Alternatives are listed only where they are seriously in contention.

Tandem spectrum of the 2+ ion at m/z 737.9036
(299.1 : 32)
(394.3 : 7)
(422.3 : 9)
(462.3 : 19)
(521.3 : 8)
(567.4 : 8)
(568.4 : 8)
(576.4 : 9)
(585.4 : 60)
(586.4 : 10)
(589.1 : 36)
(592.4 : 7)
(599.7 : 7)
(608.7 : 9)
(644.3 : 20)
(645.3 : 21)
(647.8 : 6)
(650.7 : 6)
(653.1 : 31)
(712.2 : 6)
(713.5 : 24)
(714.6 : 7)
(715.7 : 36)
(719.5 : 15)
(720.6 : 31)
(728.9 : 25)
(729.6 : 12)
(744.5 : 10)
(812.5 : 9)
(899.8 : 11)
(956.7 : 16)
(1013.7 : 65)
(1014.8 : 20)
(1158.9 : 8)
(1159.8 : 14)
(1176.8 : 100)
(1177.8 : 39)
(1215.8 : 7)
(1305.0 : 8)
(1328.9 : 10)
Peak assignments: 299.1 b2, 462.3 b3, 567.4 y5-H2O, 568.4 y5-NH3, 576.4 b5, 585.4 y5, 586.4 y5 isotope, 589.1 y11++, 608.7 b11++, 645.3 b6-H2O, 653.1 y12++, 713.5 y6, 714.6 y6 isotope, 728.9 p-H2O++, 744.5 b7-H2O, 812.5 y7, 899.8 y8, 956.7 y9, 1013.7 y10, 1014.8 y10 isotope, 1159.8 y11-NH3, 1176.8 y11, 1177.8 y11 isotope, 1215.8 b11, 1305.0 y12, 1328.9 b12
Sequence: [Carbamidomethyl]-IQYGGSVKPNNIK [85%]; or anything else [15%]
PTMs: carbamidomethylation on the N-terminus
Error: -0.9 ppm
Share of listed intensity explained: 77%
Stretches of unproven order: P9-N11

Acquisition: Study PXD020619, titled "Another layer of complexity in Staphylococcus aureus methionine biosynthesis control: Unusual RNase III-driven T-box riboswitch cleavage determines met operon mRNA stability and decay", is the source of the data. Taxon: Staphylococcus aureus subsp. aureus str. Newman. Protease for the digest: trypsin. Fragmented by CID. Fragment m/z values are accurate only to about 0.5.